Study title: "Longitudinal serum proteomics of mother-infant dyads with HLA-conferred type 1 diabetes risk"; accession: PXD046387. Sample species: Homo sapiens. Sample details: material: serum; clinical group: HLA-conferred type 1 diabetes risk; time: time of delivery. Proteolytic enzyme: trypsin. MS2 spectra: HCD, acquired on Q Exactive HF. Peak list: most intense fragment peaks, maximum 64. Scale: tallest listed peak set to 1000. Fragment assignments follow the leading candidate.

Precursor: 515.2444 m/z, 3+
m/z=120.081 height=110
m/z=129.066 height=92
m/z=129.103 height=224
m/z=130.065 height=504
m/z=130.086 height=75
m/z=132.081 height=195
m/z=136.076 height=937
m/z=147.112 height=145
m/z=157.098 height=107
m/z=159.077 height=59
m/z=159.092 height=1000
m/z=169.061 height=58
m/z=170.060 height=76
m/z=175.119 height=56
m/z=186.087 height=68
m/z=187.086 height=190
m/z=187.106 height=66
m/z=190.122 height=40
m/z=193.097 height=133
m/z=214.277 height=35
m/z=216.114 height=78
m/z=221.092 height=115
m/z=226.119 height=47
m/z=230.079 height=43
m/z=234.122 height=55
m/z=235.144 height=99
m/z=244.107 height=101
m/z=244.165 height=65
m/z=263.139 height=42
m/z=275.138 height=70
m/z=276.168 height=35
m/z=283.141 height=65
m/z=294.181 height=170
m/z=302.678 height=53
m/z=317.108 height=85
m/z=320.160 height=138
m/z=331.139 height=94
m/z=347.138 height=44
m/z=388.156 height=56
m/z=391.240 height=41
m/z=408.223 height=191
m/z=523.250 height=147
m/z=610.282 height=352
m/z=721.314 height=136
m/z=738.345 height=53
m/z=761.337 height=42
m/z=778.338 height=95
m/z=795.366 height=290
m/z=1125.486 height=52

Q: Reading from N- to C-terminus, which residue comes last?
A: That is lysine (K).

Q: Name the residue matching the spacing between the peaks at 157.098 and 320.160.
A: The distance between the peaks is 163.062, which fits the residue mass of tyrosine (Y), 163.063.

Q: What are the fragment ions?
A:
159.092,imm. W
136.076,imm. Y
610.282,y5
795.366,y7
129.103,a2
408.223,y3
294.181,y2
523.250,y4
147.112,y1
320.160,b3
721.314,y6-NH3
193.097,internal-GY-CO
221.092,internal-GY
120.081,imm. F
157.098,b2
244.107,internal-GW
235.144,internal-YV-CO
778.338,y7-NH3
331.139,internal-SGW
317.108,internal-SDN
216.114,internal-GW-CO
130.086,y1-NH3
186.087,internal-GQ
187.106,internal-VS
738.345,y6
1125.486,y10
230.079,internal-DN
263.139,internal-YV
276.168,y2-H2O

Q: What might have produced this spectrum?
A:
1. VGYVSGWGQSDNFK: 99%

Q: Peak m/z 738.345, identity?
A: The ion y6 accounts for m/z 738.345: the last 6 residues (QSDNFK), charge 1+.

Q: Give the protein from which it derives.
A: Haptoglobin-related protein (HPR, P00739), residues 220 to 233.

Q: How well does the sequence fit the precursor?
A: A theoretical m/z of 515.2440 puts the error at +0.7 ppm.

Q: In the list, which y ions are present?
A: y1, y2, y3, y4, y5, y6, y7 and y10.